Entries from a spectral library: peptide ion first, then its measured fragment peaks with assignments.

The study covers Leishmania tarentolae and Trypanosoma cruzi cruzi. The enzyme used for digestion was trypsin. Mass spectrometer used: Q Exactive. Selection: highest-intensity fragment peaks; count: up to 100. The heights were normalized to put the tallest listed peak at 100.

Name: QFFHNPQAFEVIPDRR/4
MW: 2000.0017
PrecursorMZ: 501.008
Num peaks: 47
137.991 13
152.302 11
152.955 12
153.515 12
153.836 13
166.113 47 y(2)^2+
175.119 33 y(1)
192.010 12
210.026 66
212.021 27
212.333 11
226.119 15 int(PQ)
227.644 12
231.113 28
258.126 18 b(2)-H2O
265.996 15
280.140 14
285.133 23 int(FH)
295.523 12
326.837 14
328.695 12 y(5)^2+
331.220 61 y(2)
348.156 23 int(AFE)
376.185 15 int(FEV)
377.670 18 b(6)-NH3^2+
378.230 26 y(6)^2+
385.695 15
399.171 16
437.568 18
442.751 23 y(7)^2+
443.245 22 y(11)^3+
515.242 21
516.285 35 y(8)^2+
525.287 20 y(4)-H2O
526.273 29 y(4)-NH3
543.299 47 y(4)
551.805 100 y(9)^2+
607.320 36 y(10)-NH3^2+
612.252 15
615.840 14 y(10)^2+
616.332 17
657.271 67
664.361 31 y(11)^2+
721.879 14
1111.794 14
1155.960 15
1445.174 15
Conf.: near certain

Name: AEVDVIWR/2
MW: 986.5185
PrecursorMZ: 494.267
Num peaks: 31
70.066 55
72.082 100 imm V
84.045 10 imm E-H2O
85.011 13
86.097 67 imm L/I
102.055 34 imm E
103.022 9
110.071 16
129.102 13
137.143 10
141.625 11
155.081 21
156.887 9
161.044 10
173.092 82 a(2)
175.119 21 y(1)
200.218 8
201.087 63 b(2)
208.041 9
210.026 16
222.142 9
228.366 8
267.960 19
404.686 10
474.282 25 y(3)
573.351 31 y(4)
688.378 40 y(5)
787.446 38 y(6)
996.574 11
1018.342 12
1018.589 10
Conf.: near certain